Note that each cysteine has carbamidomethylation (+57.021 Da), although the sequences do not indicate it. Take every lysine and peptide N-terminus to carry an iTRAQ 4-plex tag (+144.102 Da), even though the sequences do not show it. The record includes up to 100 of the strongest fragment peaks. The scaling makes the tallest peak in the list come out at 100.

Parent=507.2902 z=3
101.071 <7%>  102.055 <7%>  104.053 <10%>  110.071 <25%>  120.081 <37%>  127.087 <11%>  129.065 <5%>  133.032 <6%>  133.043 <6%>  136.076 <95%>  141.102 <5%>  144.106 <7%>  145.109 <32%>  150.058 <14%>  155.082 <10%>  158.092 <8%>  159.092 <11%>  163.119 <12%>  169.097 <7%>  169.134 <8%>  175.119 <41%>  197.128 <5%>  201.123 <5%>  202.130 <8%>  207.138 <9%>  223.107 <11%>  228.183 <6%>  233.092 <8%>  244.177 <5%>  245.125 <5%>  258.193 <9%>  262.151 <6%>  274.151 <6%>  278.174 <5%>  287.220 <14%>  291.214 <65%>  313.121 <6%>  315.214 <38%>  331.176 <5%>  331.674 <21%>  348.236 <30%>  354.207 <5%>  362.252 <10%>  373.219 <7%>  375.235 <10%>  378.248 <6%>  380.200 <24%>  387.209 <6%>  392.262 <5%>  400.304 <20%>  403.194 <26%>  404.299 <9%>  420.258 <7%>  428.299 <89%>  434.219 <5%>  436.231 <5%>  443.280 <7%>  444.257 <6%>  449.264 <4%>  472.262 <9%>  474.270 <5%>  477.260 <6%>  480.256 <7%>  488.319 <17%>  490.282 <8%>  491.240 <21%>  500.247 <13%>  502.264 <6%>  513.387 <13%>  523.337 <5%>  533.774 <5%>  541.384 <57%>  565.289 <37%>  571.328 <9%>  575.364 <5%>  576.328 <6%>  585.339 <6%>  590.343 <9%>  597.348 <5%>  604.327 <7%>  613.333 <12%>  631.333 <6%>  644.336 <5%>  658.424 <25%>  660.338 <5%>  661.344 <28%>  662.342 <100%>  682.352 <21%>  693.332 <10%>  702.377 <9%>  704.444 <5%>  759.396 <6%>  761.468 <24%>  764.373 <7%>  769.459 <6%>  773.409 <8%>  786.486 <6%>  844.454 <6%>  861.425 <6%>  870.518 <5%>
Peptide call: GILLYGPPGCGK
Assignment confidence: confident, 99%
Formula: C64[13C]6H114N16[15N]2O17S | Share of listed intensity explained: 51% | Cleavages seen: 10 of 11 | From protein: Vesicle-fusing ATPase (Nsf, P46460) | Protein's organism: Mus musculus | Residues the ladder does not order: G9-C10
Assignments: 127.087: internal GP-CO; 133.043: immonium C(cam); 136.076: immonium Y; 145.109: tag ion; 155.082: internal GP; 202.130: b1; 287.220: a2; 291.214: y1; 315.214: b2; 331.674: y5++; 348.236: y2; 380.200: y6++; 400.304: a3; 428.299: b3; 491.240: y3-NH3; 513.387: a4; 541.384: b4; 565.289: y4; 662.342: y5; 704.444: b5; 759.396: y6; 761.468: b6

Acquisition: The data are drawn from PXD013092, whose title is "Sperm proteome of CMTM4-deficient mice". Organism(s): Mus musculus. Experimental condition: material: sperm; itraq mix: Cmtm4 knockout and wild type. The enzyme used for digestion was trypsin. Note that the instrument was Q Exactive.